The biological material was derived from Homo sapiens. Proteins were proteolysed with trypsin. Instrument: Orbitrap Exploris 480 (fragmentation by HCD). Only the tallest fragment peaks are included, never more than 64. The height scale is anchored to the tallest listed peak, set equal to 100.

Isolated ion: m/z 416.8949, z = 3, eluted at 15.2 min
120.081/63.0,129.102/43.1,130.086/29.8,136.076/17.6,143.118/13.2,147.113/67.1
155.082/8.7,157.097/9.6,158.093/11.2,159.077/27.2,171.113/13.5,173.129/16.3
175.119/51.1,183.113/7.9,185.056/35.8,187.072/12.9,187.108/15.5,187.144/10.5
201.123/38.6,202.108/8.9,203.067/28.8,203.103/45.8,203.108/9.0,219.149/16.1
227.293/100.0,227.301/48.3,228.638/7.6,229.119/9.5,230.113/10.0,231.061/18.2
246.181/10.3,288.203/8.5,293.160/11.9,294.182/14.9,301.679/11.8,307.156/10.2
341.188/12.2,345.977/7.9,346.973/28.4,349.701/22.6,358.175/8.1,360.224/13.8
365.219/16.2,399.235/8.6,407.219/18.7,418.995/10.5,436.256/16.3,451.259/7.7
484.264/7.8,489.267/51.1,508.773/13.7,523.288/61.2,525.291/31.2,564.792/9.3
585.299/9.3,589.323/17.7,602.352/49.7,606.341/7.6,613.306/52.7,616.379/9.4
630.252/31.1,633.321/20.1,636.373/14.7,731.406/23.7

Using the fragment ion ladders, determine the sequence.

Taking the precursor at m/z 416.8949 with its charge of 3+, we get a neutral mass of 1247.663 Da.

Here is the y series, read from the C-terminus and starting from water plus a proton (19.018):
y1 147.113: +128.095 = K
y2 294.182: +147.069 = F
y3 365.219: +71.037 = A
y4 436.256: +71.037 = A
y5 523.288: +87.032 = S
y6 636.373: +113.085 = L/I
Remainder from the last y ion to MH+: 612.30 = unidentified residues

b ladder from the N-terminus, baseline proton = 1.007:
b? 484.264: +483.257 = unidentified residues
b? 613.306: +129.042 = E

From these steps alone: <483.257>ELSAAFK. Read L as L or I.

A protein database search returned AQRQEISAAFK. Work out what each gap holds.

- AQRQ: calculated 483.255, observed 483.257
The whole peptide comes to 1247.662 Da, against 1247.663 measured.

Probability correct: 99%
Assigned peaks: 147.113 [y1], 294.182 [y2], 365.219 [y3], 183.113 [y3 2+], 436.256 [y4], 523.288 [y5], 636.373 [y6], 525.291 [y9 2+], 589.323 [y10 2+], 484.264 [b4], 613.306 [b5], 307.156 [b5 2+], 407.219 [b7 2+], 129.102 [y1-H2O], 130.086 [y1-NH3], 230.113 [int(SAA)], 120.081 [imm. F]